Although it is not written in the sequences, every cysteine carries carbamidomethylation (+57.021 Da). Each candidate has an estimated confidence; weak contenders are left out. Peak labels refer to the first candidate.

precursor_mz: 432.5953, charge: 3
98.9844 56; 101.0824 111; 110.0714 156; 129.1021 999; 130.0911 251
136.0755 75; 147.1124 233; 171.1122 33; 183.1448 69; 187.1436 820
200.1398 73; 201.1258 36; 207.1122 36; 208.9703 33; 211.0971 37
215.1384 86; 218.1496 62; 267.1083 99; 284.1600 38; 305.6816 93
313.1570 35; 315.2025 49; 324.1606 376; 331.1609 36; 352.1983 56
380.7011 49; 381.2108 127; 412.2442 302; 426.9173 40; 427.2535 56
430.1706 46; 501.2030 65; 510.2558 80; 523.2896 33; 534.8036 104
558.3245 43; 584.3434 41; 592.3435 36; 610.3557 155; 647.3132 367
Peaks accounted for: y1 at 147.1124, y2 at 218.1496, y3 at 315.2025, y6 at 610.3557, y6(2+) at 305.6816, y11(2+) at 534.8036, y12(2+) at 584.3434, b6 at 558.3245, y1-H2O at 129.1021, y2-H2O at 200.1398, y2-NH3 at 201.1258, y6-H2O at 592.3435, p-NH3(3+) at 426.9173, p-NH3(3+)+i at 427.2535
ID: KVTGTAKPTPPAK
Estimated confidence: 99%
Formula: C58H102N16O17
Calculated mass: 1294.7609 Da
Precursor error: +2.5 ppm
Precursor neutral mass: 1294.764 Da
Residues the ladder does not order: T3-A6, P8-P10
Probable second peptide in the scan: TIHEYAK, 2+, precursor 431.23. Ions: b2 at 215.1384, b3 at 352.1983, y3 at 381.2108, y4 at 510.2558, y5 at 647.3132

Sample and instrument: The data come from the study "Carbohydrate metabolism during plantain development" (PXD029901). The sample was prepared from Musa AAB Group. The protein sample was treated with trypsin for digestion. The instrument was Q Exactive.